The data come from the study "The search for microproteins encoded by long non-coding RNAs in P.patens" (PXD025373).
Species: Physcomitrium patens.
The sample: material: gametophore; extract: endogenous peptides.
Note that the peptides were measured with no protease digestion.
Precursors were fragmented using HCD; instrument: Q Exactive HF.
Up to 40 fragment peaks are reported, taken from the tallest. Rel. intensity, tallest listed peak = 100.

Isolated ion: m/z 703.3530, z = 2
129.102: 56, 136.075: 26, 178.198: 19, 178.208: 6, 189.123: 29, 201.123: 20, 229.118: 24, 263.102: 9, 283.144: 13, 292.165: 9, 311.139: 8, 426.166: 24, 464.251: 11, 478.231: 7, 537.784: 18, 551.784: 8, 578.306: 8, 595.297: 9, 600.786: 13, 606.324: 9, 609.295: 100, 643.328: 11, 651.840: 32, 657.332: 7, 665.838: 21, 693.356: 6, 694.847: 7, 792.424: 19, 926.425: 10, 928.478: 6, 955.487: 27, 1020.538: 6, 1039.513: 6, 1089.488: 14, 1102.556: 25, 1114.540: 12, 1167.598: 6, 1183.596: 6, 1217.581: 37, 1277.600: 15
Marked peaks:
y2: 189.123
y8: 928.478
y10: 1114.540
y11: 1277.600
b2: 292.165
b4: 478.231
b5: 606.324
b6: 693.356
b7: 792.424
b8: 955.487
b9: 1102.556
b9^2: 551.784
b10: 1217.581
b10^2: 609.295
b11^2: 665.838
y9-H2O: 1039.513
b10-NH3^2: 600.786
internal DL-CO: 201.123
internal DL: 229.118
internal FD: 263.102
internal YF-CO: 283.144
internal YF: 311.139
internal YFD: 426.166
Imm-Y: 136.075
Shortlist:
1) KYGEKSVYFDLG 99%
Modifications: none | Calculated monoisotopic mass: 1404.6925 Da | Precursor mass error: -0.8 ppm | Bond coverage: 10 of 11 | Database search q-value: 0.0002 | Residues whose order the peaks leave open: G3-E4